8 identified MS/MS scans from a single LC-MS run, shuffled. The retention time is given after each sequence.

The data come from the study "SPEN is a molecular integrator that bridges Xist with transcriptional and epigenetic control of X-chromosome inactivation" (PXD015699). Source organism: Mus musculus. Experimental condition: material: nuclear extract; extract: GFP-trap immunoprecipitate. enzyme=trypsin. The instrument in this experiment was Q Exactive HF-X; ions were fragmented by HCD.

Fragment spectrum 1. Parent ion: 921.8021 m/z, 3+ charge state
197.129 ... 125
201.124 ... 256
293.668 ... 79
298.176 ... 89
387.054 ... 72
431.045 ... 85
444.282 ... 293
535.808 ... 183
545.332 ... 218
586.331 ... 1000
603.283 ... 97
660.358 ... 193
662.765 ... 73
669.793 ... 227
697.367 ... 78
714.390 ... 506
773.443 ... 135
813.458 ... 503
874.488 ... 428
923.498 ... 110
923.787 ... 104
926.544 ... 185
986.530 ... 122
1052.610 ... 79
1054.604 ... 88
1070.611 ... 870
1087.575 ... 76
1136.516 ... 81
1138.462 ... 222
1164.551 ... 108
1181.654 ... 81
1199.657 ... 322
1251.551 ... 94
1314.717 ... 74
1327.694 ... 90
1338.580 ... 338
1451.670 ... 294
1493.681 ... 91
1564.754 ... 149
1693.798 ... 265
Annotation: {"int(PV)": 197.129, "b2": 201.124, "int(PVT)": 298.176, "y4": 444.282, "y10 2+": 535.808, "y5": 545.332, "b11-H2O 2+": 603.283, "y6": 660.358, "b12 2+": 669.793, "y7": 773.443, "y8": 874.488, "y17 2+": 923.498, "y10-H2O": 1052.610, "y10": 1070.611, "b10": 1136.516, "y11-H2O": 1181.654, "y11": 1199.657, "b12": 1338.580, "b13": 1451.670, "b14": 1564.754, "b15": 1693.798}
What it could be:
  TVSTDEERFASDLIEPVTLDTPLSK - 0.99
Elution time: 83.8 minutes

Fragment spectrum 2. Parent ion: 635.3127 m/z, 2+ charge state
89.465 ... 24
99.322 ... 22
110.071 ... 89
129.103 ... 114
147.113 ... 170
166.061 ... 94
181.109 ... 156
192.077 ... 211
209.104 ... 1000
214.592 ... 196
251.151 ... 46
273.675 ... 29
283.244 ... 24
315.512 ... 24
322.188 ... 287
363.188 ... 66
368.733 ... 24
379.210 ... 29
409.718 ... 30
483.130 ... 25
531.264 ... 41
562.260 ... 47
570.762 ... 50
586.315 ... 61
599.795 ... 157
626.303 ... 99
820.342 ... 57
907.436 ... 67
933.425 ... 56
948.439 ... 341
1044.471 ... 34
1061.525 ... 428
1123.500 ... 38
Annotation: {"imm(H)": 110.071, "y1-H2O": 129.103, "y1": 147.113, "a2": 181.109, "b2": 209.104, "int(HL)": 251.151, "b3": 322.188, "y3": 363.188, "b4": 379.210, "y10 2+": 531.264, "b11 2+": 562.260, "y11 2+": 599.795, "prec-H2O 2+": 626.303, "b9": 907.436, "y9": 948.439, "y10": 1061.525}
What it could be:
  AHLGAERGDSEK - 0.99
Elution time: 16.6 minutes

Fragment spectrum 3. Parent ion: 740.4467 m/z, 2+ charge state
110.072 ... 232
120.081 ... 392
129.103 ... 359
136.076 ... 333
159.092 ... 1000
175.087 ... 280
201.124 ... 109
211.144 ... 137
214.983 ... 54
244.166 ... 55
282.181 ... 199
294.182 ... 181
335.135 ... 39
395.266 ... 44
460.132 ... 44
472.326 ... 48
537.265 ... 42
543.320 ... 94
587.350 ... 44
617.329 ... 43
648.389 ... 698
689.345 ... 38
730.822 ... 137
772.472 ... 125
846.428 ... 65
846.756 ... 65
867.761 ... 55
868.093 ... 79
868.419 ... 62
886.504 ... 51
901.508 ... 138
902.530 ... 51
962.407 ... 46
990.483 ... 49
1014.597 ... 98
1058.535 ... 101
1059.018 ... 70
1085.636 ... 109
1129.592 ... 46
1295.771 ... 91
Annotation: {"b3": 282.181, "b4": 395.266, "y4": 472.326, "y10 2+": 543.320, "y5": 587.350, "y12 2+": 648.389, "y7": 772.472, "y8": 901.508, "y9": 1014.597, "y10": 1085.636, "y12": 1295.771}
What it could be:
  AIPLALEGKDLLAR - 0.99
Elution time: 64.4 minutes

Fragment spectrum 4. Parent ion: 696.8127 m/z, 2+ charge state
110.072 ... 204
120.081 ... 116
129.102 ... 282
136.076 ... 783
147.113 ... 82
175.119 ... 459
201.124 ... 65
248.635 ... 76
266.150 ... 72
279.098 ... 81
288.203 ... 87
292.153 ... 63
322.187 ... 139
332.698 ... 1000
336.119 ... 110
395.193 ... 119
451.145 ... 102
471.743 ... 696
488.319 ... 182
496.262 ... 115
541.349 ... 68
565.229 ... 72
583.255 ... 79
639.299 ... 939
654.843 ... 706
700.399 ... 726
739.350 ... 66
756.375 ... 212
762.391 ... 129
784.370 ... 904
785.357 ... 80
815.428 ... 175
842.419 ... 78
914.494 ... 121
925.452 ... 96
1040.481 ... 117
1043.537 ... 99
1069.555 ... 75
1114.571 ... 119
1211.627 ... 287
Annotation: {"imm(Y)": 136.076, "y1": 175.119, "int(YD)": 279.098, "y2": 288.203, "y5 2+": 332.698, "b3": 336.119, "b4": 451.145, "y7 2+": 471.743, "y10 2+": 639.299, "y6-NH3": 762.391, "y7-NH3": 925.452, "y8-NH3": 1040.481}
What it could be:
  DGYDYDGYRLR - 0.99
Elution time: 48.8 minutes

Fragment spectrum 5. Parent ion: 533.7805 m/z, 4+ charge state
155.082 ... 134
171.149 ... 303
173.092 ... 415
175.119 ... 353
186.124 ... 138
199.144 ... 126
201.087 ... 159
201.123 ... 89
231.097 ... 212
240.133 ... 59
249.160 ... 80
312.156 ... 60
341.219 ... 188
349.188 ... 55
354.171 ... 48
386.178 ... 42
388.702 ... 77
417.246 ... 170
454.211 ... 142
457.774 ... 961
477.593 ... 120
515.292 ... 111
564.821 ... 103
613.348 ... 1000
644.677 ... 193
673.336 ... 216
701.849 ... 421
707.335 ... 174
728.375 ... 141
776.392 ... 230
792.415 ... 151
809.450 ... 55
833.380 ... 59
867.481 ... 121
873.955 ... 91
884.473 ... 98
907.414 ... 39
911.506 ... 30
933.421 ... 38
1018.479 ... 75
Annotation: {"a2": 173.092, "y1": 175.119, "int(GK)": 186.124, "b2": 201.087, "int(DPV)": 312.156, "int(GKY)": 349.188, "y3": 417.246, "b8 2+": 454.211, "y7 2+": 457.774, "y8 2+": 515.292, "y9 2+": 564.821, "y10 2+": 613.348, "y16 3+": 644.677, "y12 2+": 728.375, "y13 2+": 792.415, "y14 2+": 873.955, "b8": 907.414}
What it could be:
  AEGKYKDDPVDLRLDIER - 0.99
Elution time: 48.3 minutes

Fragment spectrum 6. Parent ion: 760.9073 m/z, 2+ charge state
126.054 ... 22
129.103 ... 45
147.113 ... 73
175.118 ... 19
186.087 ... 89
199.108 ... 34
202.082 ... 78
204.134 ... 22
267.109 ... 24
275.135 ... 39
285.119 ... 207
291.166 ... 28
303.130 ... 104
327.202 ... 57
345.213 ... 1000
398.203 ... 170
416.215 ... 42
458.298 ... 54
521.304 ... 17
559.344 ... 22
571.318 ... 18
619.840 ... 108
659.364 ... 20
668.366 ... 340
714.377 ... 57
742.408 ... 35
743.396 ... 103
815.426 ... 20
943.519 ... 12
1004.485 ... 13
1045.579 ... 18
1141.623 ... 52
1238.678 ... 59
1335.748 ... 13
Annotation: {"y1-H2O": 129.103, "y1": 147.113, "b2": 186.087, "y2": 204.134, "y3": 291.166, "int(SASG)": 303.130, "int(PTK)": 327.202, "int(PPPTK)": 521.304, "y12 2+": 571.318, "y13 2+": 619.840, "y14-H2O 2+": 659.364, "y14 2+": 668.366, "y8": 714.377, "y9": 815.426, "y10": 943.519, "y12": 1141.623, "y13": 1238.678}
What it could be:
  ANPPPTKTPPASASGK - 0.99
Elution time: 22.7 minutes

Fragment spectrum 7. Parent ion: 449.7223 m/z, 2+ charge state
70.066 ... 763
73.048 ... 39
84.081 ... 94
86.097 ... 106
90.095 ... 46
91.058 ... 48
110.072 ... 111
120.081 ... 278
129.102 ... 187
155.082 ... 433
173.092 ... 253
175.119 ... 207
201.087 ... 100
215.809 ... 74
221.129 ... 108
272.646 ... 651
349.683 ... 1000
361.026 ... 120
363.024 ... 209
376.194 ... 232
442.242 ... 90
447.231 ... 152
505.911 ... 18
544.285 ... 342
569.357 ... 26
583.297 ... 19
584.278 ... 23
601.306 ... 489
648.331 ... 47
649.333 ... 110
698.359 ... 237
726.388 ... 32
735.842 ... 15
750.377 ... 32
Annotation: {"imm(P)": 70.066, "int(PG)": 155.082, "a2": 173.092, "y1": 175.119, "b2": 201.087, "y6 2+": 272.646, "y8 2+": 349.683, "y4": 376.194, "y5": 447.231, "y6": 544.285, "y7-H2O": 583.297, "y7-NH3": 584.278, "y7": 601.306, "y8": 698.359}
What it could be:
  EAPGPAGSGR - 0.99
Elution time: 18.5 minutes

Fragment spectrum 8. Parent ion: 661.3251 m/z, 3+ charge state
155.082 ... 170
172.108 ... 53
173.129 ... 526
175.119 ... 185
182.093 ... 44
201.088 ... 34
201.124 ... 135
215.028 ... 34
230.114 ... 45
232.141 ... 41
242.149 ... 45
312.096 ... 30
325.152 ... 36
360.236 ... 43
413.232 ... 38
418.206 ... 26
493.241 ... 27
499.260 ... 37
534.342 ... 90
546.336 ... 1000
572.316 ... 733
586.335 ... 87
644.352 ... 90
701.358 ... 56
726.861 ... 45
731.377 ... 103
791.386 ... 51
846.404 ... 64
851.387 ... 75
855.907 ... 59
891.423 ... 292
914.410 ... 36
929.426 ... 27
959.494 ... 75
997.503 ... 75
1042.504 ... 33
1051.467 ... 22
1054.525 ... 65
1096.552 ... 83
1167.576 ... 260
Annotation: {"a2": 173.129, "y1": 175.119, "b2": 201.124, "y12 2+": 726.861, "y6": 731.377, "y13 2+": 791.386, "y7": 846.404, "y14 2+": 855.907, "y15 2+": 891.423, "y8": 959.494, "y9": 1096.552}
What it could be:
  TVAEEDQLHLDGQENKR - 0.99
Elution time: 33.6 minutes